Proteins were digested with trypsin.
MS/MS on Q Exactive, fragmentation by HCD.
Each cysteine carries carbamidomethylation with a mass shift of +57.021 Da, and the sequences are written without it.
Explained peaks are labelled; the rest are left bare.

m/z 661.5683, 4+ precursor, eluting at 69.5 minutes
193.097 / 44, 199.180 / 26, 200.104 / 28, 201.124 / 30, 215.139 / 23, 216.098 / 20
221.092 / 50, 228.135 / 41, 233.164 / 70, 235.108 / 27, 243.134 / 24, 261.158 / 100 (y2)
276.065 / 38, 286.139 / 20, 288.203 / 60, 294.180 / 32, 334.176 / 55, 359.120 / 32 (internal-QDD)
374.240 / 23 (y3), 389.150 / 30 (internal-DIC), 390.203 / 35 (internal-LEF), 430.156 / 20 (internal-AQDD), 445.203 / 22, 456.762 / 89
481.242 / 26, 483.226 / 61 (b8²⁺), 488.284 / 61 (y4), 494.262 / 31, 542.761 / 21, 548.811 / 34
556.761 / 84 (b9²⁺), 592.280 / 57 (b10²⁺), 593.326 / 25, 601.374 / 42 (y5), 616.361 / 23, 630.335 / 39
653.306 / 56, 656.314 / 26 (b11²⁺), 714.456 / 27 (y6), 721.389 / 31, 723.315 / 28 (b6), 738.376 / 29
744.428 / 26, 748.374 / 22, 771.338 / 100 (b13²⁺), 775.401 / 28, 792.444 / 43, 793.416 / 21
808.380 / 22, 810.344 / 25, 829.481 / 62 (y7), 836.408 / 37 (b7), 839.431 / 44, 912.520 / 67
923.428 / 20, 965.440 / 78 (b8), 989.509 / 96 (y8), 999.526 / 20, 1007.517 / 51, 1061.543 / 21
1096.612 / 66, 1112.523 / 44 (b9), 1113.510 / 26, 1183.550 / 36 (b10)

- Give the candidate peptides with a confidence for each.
  VHGHEYLEFAQDDICDLLNLNK
Confidence in the match: 99%
Other contenders: none in contention